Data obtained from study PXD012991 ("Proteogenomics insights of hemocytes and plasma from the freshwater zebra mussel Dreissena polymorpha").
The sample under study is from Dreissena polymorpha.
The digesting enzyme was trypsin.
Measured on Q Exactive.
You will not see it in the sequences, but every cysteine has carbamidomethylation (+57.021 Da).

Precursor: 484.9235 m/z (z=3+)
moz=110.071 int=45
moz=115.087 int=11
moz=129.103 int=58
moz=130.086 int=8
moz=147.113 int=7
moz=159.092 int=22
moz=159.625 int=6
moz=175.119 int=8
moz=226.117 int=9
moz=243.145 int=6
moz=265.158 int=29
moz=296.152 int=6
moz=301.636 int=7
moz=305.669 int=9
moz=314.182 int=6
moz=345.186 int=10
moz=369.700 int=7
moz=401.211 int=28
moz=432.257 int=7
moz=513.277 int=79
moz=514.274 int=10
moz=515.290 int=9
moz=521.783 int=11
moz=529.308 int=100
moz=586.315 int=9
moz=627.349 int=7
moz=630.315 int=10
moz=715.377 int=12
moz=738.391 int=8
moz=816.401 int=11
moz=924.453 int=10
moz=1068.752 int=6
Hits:
#1 TSRPAPQADPERK	99%
PTMs: none; Chemical formula: C60H101N21O21; Precursor mass error: +0.4 ppm; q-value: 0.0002; Species: Dreissena polymorpha
Peak labels: y_1-H2O (129.103) | y_1-NH3 (130.086) | y_1 (147.113) | internal PQ (226.117) | y_4++ (265.158) | b_6++ (305.669) | b_3 (345.186) | b_7++ (369.700) | y_3 (432.257) | b_5 (513.277) | y_4 (529.308) | y_6 (715.377) | b_7 (738.391) | b_9 (924.453)